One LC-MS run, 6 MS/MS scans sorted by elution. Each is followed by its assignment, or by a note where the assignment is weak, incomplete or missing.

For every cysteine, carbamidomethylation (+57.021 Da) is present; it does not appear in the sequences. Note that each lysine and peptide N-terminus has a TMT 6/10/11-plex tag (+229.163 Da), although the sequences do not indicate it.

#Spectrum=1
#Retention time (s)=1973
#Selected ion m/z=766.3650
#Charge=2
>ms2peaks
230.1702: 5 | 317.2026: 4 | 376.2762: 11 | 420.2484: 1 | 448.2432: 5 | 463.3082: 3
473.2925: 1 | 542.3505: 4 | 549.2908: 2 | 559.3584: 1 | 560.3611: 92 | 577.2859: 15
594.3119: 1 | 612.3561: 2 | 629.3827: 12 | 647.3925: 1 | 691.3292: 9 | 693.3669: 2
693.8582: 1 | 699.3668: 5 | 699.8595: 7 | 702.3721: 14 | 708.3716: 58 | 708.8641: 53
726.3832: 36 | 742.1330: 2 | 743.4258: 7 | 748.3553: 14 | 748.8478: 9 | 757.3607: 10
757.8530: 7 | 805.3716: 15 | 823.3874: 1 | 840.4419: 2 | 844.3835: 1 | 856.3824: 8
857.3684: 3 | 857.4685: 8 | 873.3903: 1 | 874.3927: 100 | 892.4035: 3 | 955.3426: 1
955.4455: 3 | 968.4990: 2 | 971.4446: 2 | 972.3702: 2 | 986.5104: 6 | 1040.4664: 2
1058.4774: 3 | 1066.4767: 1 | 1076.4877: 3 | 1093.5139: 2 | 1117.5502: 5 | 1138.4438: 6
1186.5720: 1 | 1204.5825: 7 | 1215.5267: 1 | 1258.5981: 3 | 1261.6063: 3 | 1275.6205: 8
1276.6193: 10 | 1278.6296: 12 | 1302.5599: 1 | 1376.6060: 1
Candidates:
  SMENNS(+79.97)PSK (almost certain)
Interpreted peaks: y1 at 376.28; y2 at 463.31; y3 at 560.36; y6 at 955.45; y8 at 1215.53; b1 at 317.20; b2 at 448.24; b3 at 577.29; b4 at 691.33; b5 at 805.37; b6 at 972.37; y3-18 at 542.35; y4-98 at 629.38; y5-98 at 743.43; y5-18 at 823.39; y6-98 at 857.47; y7-98 at 986.51; y7-18 at 1066.48; y8-98 at 1117.55; b6-98 at 874.39; b6-17 at 955.34; b7-98 at 971.44; b8-98 at 1058.48; b8-18 at 1138.44; a2 at 420.25; a3 at 549.29; precursor-18^2+ at 757.36; precursor-17^2+ at 757.85; cleaved tag at 230.17

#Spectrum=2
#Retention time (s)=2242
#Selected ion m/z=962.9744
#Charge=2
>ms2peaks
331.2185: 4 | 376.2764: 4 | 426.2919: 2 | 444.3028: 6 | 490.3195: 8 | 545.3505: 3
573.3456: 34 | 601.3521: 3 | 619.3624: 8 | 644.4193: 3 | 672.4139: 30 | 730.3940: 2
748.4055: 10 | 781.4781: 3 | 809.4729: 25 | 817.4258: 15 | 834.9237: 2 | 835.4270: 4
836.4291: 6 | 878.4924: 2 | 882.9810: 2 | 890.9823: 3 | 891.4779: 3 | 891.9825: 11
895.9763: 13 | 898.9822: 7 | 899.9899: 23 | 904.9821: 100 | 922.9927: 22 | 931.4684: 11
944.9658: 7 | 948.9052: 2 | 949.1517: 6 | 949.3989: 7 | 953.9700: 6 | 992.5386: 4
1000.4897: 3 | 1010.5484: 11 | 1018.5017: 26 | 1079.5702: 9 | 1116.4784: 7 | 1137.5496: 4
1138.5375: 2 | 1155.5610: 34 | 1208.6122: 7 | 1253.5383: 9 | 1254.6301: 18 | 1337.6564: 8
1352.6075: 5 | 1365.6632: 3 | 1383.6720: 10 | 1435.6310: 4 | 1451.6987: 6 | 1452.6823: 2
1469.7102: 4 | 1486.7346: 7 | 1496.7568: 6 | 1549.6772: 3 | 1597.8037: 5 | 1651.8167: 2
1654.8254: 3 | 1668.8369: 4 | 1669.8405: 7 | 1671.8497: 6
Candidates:
  TIEVHSNS(+79.97)EENK (almost certain)
Interpreted peaks: y1 at 376.28; y2 at 490.32; y3 at 619.36; y4 at 748.41; y7 at 1116.48; y8 at 1253.54; y9 at 1352.61; b1 at 331.22; b2 at 444.30; b3 at 573.35; b4 at 672.41; b5 at 809.47; b7 at 1010.55; b10 at 1435.63; b11 at 1549.68; y3-18 at 601.35; y4-18 at 730.39; y5-98 at 817.43; y6-98 at 931.47; y7-98 at 1018.50; y8-98 at 1155.56; y9-98 at 1254.63; y10-98 at 1383.67; y11-98 at 1496.76; b2-18 at 426.29; b6-18 at 878.49; b7-18 at 992.54; b8-98 at 1079.57; b9-98 at 1208.61; b10-98 at 1337.66; b11-98 at 1451.70; a3 at 545.35; a4 at 644.42; a5 at 781.48; precursor-18^2+ at 953.97

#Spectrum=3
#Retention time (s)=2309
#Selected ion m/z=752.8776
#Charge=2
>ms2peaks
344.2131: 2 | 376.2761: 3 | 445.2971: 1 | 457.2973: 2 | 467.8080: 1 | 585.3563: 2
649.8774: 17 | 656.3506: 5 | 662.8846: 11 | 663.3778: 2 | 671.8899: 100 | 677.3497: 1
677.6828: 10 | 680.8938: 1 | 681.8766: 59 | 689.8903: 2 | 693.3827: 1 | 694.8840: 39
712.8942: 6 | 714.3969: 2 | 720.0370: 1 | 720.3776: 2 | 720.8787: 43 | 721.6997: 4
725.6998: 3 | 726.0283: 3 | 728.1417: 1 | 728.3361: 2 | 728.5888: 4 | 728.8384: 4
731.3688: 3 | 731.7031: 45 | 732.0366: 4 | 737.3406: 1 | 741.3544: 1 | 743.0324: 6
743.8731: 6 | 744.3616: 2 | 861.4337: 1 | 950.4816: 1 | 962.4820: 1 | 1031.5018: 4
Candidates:
  NIQEM(+15.99)TS(+79.97)K (highly likely)
Interpreted peaks: y1 at 376.28; b1 at 344.21; b2 at 457.30; b3 at 585.36; b4 at 714.40; b5 at 861.43; b6 at 962.48; y2-98 at 445.30; y4-98 at 693.38; y6-98 at 950.48; b7-98 at 1031.50; precursor-64^2+ at 720.88; precursor-18^2+ at 743.87; precursor-17^2+ at 744.36

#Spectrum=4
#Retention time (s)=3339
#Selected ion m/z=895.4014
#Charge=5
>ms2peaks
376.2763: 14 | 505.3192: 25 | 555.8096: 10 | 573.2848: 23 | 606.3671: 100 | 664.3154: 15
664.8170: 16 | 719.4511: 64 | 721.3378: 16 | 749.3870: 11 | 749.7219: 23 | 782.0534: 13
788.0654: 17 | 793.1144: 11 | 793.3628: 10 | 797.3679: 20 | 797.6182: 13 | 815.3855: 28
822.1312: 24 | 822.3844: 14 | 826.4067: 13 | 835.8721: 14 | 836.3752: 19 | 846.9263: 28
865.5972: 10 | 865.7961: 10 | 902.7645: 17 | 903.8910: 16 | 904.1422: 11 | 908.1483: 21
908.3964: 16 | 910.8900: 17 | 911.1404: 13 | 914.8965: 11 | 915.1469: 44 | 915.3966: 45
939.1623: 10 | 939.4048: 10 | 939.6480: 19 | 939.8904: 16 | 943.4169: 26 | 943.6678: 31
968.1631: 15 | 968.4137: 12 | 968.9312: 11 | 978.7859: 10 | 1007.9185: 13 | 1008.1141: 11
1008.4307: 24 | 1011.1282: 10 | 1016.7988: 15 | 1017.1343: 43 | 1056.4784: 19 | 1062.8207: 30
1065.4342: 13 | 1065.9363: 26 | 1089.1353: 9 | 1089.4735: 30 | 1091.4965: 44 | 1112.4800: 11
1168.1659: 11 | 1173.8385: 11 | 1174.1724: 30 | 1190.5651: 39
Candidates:
  NNDNQFEVHNNDNDDDKNQYEEDS(+79.97)NAHLTEK (highly likely)
Interpreted peaks: y1 at 376.28; y2 at 505.32; y3 at 606.37; y4 at 719.45; y15^3+ at 782.05; b3 at 573.28; b5 at 815.39; b7 at 1091.50; b8 at 1190.57; b9^2+ at 664.32; b10^2+ at 721.34; b12^2+ at 835.87; b15^2+ at 1007.92; b16^2+ at 1065.43; b23^3+ at 1089.14; y8-98^2+ at 555.81; b5-18 at 797.37; b9^2+ M+1 at 664.82; b12^2+ M+1 at 836.38; b16^2+ M+1 at 1065.94; b23^3+ M+1 at 1089.47

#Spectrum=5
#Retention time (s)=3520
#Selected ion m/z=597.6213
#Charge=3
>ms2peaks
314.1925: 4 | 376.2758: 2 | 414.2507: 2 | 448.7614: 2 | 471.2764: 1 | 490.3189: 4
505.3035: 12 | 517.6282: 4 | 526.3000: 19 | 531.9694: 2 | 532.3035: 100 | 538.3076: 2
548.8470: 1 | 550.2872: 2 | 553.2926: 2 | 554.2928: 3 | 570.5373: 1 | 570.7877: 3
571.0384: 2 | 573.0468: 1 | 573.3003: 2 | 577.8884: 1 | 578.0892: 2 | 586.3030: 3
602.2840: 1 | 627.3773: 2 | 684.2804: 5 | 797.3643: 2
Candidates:
  ATS(+79.97)DLS(+79.97)SIHNK (about even)
  AT(+79.97)SDLS(+79.97)SIHNK (less likely)
  ATS(+79.97)DLSS(+79.97)IHNK (less likely)
  AT(+79.97)SDLSS(+79.97)IHNK (less likely)
Too few site-determining ions to place the modification firmly.
Interpreted peaks (top candidate): y1 at 376.28; y2 at 490.32; y3 at 627.38; y3^2+ at 314.19; y5^2+ at 414.25; y7^2+ at 554.29; b4 at 684.28; b5 at 797.36; y6-98^2+ at 448.76; y7-98^2+ at 505.30; b3-98 at 471.28; b4-98 at 586.30; b9-98^2+ at 602.28

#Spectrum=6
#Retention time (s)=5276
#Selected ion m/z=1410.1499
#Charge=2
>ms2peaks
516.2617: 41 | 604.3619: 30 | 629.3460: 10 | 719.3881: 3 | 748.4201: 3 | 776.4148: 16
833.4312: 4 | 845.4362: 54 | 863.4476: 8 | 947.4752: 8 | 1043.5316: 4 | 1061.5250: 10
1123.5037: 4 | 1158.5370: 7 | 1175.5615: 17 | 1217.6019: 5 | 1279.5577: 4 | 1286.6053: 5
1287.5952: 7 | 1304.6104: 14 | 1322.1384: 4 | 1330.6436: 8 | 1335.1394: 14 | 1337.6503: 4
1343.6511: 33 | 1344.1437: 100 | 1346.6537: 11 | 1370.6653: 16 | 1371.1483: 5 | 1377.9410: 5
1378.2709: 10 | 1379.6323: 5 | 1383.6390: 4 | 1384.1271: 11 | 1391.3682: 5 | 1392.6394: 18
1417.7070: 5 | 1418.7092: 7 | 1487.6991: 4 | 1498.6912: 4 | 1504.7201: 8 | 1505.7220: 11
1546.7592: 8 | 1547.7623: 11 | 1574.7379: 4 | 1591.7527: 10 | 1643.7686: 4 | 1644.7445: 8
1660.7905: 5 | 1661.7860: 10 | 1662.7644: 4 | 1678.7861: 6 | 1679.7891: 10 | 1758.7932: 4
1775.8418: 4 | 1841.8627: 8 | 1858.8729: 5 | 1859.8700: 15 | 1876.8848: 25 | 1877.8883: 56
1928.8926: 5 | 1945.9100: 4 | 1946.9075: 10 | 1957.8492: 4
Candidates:
  GNDLFS(+79.97)PTSSSIENNNNDNNK (almost certain)
Interpreted peaks: y3 at 604.36; y4 at 719.39; y5 at 833.43; y6 at 947.48; y7 at 1061.53; y8 at 1175.56; y9 at 1304.61; y11 at 1504.72; y12 at 1591.75; y13 at 1678.79; y15 at 1876.88; b3 at 516.26; b4 at 629.35; b5 at 776.41; b13 at 1644.74; b14 at 1758.79; y8-17 at 1158.54; y9-18 at 1286.61; y11-17 at 1487.70; y12-17 at 1574.74; y15-18 at 1858.87; y15-17 at 1859.87; y16-98 at 1945.91; b6-98 at 845.44; b8-98 at 1043.53; b8-18 at 1123.50; b10-98 at 1217.60; b13-98 at 1546.76; b14-98 at 1660.79; a5 at 748.42; y11 M+1 at 1505.72; b13-98 M+1 at 1547.76; b14-98 M+1 at 1661.79; y13 M+1 at 1679.79; y15 M+1 at 1877.89

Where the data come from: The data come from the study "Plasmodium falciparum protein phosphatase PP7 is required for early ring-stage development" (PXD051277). Sampled organism(s): Plasmodium falciparum 3D7. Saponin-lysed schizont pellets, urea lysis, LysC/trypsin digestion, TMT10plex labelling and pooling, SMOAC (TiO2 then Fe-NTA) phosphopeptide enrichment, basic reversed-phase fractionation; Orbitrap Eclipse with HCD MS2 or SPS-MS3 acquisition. Protease used: trypsin. The measurements used Orbitrap Eclipse as the mass spectrometer and CID for fragmentation.